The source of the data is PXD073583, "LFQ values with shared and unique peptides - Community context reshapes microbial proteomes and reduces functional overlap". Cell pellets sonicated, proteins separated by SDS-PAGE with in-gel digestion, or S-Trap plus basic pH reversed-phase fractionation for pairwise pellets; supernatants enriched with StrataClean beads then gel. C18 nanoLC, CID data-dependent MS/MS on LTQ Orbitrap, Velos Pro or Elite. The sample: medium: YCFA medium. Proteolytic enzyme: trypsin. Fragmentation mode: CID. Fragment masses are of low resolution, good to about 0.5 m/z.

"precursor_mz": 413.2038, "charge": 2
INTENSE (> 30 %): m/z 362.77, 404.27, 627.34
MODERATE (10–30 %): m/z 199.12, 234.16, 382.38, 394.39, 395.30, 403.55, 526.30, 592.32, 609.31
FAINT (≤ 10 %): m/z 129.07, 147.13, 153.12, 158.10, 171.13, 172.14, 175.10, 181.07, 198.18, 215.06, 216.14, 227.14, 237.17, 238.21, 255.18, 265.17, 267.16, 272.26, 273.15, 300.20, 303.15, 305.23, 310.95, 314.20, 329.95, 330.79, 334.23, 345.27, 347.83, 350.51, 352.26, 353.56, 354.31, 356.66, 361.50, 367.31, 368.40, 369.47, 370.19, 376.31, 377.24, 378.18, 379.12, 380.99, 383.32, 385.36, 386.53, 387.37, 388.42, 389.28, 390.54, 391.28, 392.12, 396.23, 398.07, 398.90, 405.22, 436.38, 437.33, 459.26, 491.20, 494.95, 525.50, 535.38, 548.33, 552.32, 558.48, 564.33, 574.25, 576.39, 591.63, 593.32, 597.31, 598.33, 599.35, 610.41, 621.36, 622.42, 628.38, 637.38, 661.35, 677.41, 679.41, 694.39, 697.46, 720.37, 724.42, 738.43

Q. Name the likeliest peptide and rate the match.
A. TPTYESK
Match confidence: firm, 99%

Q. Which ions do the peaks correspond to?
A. 234.16 (y2+) | 526.30 (y4+) | 627.34 (y5+) | 724.42 (y6+) | 362.77 (y6++) | 199.12 (b2+) | 300.20 (b3+) | 592.32 (b5+) | 609.31 (y5-H2O+) | 181.07 (b2-H2O+) | 574.25 (b5-H2O+) | 171.13 (a2+) | 564.33 (a5+) | 404.27 (precursor-H2O++) | 593.32 (b5+ 13C) | 610.41 (y5-H2O+ 13C) | 628.38 (y5+ 13C)

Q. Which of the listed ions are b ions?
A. b2, b3 and b5.

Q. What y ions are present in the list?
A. y2, y4, y5 and y6.

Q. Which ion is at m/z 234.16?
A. m/z 234.16, ion y2+, the last 2 residues (SK), charge 1+.